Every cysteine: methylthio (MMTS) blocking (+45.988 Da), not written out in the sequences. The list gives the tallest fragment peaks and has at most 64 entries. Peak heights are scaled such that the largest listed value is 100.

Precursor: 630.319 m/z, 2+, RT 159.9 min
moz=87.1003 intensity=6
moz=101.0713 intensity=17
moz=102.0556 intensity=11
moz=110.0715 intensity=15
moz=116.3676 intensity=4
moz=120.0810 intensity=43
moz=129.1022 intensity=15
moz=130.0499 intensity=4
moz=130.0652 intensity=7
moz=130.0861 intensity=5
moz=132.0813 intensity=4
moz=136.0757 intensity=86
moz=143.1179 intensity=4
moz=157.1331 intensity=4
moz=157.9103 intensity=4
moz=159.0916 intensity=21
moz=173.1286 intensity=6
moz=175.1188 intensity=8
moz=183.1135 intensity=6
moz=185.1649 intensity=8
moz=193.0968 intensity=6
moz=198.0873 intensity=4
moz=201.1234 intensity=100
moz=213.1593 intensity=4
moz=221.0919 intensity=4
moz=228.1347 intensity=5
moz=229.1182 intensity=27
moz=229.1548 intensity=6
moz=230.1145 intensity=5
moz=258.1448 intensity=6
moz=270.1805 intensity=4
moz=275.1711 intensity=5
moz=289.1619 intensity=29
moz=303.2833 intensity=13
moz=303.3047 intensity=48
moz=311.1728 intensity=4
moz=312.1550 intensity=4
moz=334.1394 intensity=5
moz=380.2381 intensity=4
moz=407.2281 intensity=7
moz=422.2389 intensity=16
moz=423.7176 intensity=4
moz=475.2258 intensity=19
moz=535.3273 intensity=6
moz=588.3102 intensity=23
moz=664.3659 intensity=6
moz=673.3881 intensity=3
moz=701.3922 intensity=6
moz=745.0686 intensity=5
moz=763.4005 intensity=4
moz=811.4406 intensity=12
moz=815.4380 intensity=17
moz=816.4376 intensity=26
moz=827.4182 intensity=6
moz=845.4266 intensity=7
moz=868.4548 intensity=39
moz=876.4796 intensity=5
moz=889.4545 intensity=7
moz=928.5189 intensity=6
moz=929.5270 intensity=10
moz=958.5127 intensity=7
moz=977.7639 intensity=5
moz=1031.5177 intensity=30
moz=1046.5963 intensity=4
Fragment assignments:
275.1711	y_2+ +QK
422.2389	y_3+ +F
535.3273	y_4+ +I
664.3659	y_5+ +E
811.4406	y_6+ +F
868.4548	y_7+ +G
1031.5177	y_8+ +Y
229.1182	b_2+ +DI
129.1022	y_1-H2O+
130.0861	y_1-NH3+
258.1448	y_2-NH3+
201.1234	a_2+
193.0968	internal YG-CO
221.0919	internal YG
334.1394	internal GFE
101.0713	Q immonium
102.0556	E immonium
120.0810	F immonium
136.0757	Y immonium
Peptide call: DIYGFEIFQK - confident
Calculated mass: 1258.6234 Da | Neutral mass: 1258.623 Da | Termini: one end was not made by the enzyme

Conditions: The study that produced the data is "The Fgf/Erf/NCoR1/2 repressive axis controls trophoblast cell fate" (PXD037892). The specimen is from Mus musculus. Sample details: strain: TSGFP trophoblast stem cell line; material: trophoblast stem cells; genotype: Tbl1x-3xFlag overexpression; treatment: PD0325901; dose: 3 µM; extract: anti-FLAG co-immunoprecipitation of nuclear extract, on-bead digest; method: Q Exactive HF. The proteins had been digested by trypsin. The technique used to fragment the peptides was HCD.